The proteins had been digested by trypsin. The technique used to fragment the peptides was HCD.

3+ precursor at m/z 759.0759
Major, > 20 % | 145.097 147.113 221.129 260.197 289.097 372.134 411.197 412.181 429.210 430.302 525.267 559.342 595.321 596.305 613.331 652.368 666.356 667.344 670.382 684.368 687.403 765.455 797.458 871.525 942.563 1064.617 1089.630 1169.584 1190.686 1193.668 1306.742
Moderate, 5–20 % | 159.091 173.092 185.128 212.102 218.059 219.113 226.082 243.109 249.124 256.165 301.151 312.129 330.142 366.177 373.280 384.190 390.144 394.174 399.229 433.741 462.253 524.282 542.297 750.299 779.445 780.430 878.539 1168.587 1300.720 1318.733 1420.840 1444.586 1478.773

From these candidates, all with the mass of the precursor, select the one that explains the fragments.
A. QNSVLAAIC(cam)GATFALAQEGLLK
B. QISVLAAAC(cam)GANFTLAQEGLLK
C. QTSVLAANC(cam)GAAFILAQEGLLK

Option A.

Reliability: secure, 99%
Peak identities: internal AT-CO at 145.097, y1+ at 147.113, internal AT at 173.092, internal LA at 185.128, internal C(cam)G at 218.059, internal FA at 219.113, internal TF-CO at 221.129, b2-NH3+ at 226.082, b2+ at 243.109, internal TF at 249.124, internal LAA at 256.165, y2+ at 260.197, internal C(cam)GA at 289.097, internal NSV at 301.151, b3-H2O+ at 312.129, b3+ at 330.142, y3+ at 373.280, internal C(cam)GAT at 390.144, b4-H2O+ at 411.197, b4-NH3+ at 412.181, b4+ at 429.210, y4+ at 430.302, b5-H2O+ at 524.282, b5-NH3+ at 525.267, b5+ at 542.297, y5+ at 559.342, b6-H2O+ at 595.321, b6-NH3+ at 596.305, b6+ at 613.331, b7-H2O+ at 666.356, b7-NH3+ at 667.344, y6-NH3+ at 670.382, b7+ at 684.368, y6+ at 687.403, b8-H2O+ at 779.445, b8-NH3+ at 780.430, b8+ at 797.458, y8+ at 871.525, y9+ at 942.563, y10+ at 1089.630, b12-H2O+ at 1168.587, y11+ at 1190.686, y13-H2O+ at 1300.720, y13+ at 1318.733, y14+ at 1478.773